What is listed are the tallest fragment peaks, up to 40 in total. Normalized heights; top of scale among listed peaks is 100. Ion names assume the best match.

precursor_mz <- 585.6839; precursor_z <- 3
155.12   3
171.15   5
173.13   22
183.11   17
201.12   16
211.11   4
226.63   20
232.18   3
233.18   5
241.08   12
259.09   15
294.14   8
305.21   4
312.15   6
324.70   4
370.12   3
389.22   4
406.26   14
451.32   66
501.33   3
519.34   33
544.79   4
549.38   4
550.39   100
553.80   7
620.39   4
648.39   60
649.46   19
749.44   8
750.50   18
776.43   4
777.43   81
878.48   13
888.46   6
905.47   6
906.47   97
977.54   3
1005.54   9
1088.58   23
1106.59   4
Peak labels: 173.13: int(VT-CO), 183.11: int(VT-H2O), 201.12: int(VT), 241.08: int(EE-H2O), 259.09: int(EE), 305.21: whole tag, 406.26: b1, 451.32: y1, 501.33: b2-H2O, 519.34: b2, 550.39: y2, 620.39: a3, 648.39: b3, 649.46: y3, 749.44: a4, 750.50: y4, 777.43: b4, 878.48: a5, 888.46: b5-H2O, 906.47: b5, 977.54: a6, 1005.54: b6, 1088.58: b7-H2O, 1106.59: b7
Best hit: (tmtpro)-TLEEEVTVVK(tmtpro), very strong, 99%
Molecular formula: C66[13C]14H137N13[15N]4O25
Mass error: -1.4 ppm
Protein's organism: Mus musculus
Observed mass: 1754.030 Da
Order taken from the database: none

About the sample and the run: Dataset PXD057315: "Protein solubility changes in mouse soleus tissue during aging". Derived from Mus musculus. The sample: run type: fraction series; material: soleus muscle; fraction: 54. The peptides result from digestion with trypsin. Spectra were recorded on Orbitrap Exploris 480 using HCD fragmentation.